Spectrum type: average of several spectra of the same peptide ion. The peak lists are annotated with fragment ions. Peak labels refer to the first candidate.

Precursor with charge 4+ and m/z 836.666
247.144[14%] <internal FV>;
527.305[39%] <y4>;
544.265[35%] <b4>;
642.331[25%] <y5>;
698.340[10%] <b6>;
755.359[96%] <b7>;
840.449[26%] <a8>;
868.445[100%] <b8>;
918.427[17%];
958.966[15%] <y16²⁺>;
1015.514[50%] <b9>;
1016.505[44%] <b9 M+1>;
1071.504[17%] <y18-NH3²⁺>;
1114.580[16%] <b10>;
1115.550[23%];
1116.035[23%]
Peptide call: RC[+57.0215]LNPGGIFVAQNGVC[+57.0215]FLQQEEAIDSHRK
Match probability: 0.90
Protein: Polyamine aminopropyltransferase (speE, P09158)
Taxon: Escherichia coli
Order not fixed by the main ion series: R1-N4, P5-G6, A11-N13, G14-I24, S26-K29

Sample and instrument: The analysed material came from Escherichia coli. Fragmentation used: HCD.